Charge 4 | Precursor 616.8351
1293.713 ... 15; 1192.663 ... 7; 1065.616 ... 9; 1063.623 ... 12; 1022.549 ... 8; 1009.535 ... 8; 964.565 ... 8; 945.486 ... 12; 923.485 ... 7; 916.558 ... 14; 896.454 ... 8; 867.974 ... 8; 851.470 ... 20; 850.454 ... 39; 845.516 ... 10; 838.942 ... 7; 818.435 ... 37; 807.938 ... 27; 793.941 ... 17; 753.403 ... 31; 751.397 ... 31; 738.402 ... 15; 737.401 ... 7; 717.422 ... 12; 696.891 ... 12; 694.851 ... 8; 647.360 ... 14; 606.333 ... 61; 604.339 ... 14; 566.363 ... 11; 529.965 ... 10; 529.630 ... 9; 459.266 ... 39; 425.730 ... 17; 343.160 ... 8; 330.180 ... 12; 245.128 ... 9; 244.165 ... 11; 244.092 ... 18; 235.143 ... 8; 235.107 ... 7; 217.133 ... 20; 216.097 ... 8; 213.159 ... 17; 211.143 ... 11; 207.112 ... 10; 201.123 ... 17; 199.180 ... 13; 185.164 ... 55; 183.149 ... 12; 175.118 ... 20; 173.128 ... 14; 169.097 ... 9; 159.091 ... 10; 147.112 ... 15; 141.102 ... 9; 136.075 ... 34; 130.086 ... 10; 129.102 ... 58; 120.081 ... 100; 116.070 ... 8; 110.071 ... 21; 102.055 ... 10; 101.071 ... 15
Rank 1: LSFVKVDSHFRQGIPFFGQVR - probable
Modified residues: none
Elemental formula: C116H174N32O28
Matched intensity: 41%
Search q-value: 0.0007
Protein: Alpha-2-macroglobulin (A2M, P01023)
Protein positions: 350-370
Annotated peaks: 120.081 (imm F) | 606.333 (y5) | 850.454 (y7) | 459.266 (y4) | 753.403 (y6) | 751.397 (b13(2+)) | 807.938 (b14(2+)) | 110.071 (imm H) | 175.118 (y1) | 201.123 (b2) | 425.730 (y7(2+)) | 101.071 (imm Q) | 173.128 (a2) | 330.180 (b3-H2O) | 945.486 (y16(2+)) | 1009.535 (y17(2+))

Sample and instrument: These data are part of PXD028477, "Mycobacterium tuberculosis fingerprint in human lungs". Organisms in this study: Homo sapiens and Mycobacterium tuberculosis H37Rv. Experimental condition: material: exhaled breath condensate; extract: total protein, trypsin digest. Digestion enzyme: trypsin. MS instrument: Q Exactive HF-X.